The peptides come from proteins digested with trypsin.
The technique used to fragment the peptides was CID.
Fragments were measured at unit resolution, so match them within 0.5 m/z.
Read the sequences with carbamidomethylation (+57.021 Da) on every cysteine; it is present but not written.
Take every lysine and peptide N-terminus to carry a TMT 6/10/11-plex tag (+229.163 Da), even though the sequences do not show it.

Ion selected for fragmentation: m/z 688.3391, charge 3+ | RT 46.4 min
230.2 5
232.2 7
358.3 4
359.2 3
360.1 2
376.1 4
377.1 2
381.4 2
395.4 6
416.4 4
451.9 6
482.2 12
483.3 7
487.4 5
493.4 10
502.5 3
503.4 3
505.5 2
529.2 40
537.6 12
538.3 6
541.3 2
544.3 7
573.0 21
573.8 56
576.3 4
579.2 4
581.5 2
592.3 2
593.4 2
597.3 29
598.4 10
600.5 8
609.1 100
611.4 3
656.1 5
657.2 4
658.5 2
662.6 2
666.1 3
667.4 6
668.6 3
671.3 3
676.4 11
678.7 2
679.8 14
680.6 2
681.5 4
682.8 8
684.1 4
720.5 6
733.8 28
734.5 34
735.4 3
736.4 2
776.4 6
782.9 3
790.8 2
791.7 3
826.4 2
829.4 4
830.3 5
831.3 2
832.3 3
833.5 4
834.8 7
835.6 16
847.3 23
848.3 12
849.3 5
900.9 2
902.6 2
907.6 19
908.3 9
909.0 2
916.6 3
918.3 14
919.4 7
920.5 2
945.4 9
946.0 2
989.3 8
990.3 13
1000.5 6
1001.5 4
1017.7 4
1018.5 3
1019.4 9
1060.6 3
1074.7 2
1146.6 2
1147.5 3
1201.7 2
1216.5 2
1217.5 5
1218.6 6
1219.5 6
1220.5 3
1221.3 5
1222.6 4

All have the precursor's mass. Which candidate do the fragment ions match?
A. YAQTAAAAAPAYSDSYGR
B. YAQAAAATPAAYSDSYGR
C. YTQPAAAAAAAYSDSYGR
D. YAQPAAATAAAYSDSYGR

(D)
Matched fragment ions of the b and y series: 12 for A, 14 for B, 13 for C and 17 for D.

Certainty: 0.99
Fragment annotation: y2 at 232.2, y4 at 482.2, y5 at 597.3, y7 at 847.3, y8 at 918.3, y9 at 989.3, y10 at 1060.6, b3 at 592.3, b9++ at 537.6, b10++ at 573.8, b11++ at 609.1, b13++ at 733.8, b17++ at 945.4, y7-NH3 at 830.3, b9-H2O++ at 529.2, b16-H2O++ at 907.6, y5 iso1 at 598.4, y7 iso1 at 848.3, y8 iso1 at 919.4